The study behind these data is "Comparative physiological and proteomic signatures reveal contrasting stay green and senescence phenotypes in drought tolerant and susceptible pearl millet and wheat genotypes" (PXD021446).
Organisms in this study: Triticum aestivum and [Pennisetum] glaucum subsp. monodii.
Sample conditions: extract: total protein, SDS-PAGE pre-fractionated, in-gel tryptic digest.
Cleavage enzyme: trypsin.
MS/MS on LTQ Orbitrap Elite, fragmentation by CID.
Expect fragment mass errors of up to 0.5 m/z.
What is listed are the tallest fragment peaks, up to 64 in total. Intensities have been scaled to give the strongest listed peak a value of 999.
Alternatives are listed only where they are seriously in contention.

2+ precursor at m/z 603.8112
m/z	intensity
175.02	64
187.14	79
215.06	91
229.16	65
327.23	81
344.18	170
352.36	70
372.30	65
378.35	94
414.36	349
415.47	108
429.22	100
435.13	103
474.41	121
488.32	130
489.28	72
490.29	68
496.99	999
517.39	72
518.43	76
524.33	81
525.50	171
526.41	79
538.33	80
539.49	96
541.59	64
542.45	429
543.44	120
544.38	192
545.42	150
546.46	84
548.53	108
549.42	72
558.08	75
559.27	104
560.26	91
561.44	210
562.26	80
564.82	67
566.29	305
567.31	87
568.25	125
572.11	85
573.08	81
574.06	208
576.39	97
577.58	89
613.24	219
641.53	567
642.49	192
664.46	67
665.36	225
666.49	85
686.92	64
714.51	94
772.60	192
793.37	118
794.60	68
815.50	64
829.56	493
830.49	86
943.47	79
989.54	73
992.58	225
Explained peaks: 414.36 (y4); 542.45 (y5 +Q); 641.53 (y6 +V); 772.60 (y7 +M); 829.56 (y8 +G); 992.58 (y9 +Y); 496.99 (y9²⁺); 215.06 (b2 +DV); 378.35 (b3 +Y); 435.13 (b4 +G); 566.29 (b5 +M); 665.36 (b6 +V); 793.37 (b7 +Q); 989.54 (b9 +PV); 187.14 (a2); 538.33 (a5); 543.44 (y5 13C); 567.31 (b5 13C); 642.49 (y6 13C); 666.49 (b6 13C); 830.49 (y8 13C)
Likeliest peptide: DVYGMVQPVAK
Confidence: 0.99
Could also be: none
Modifications: none; Molecular formula: C54H87N13O16S; Theoretical neutral mass: 1205.6114 Da; Precursor error: -3.0 ppm; Observed mass: 1205.608 Da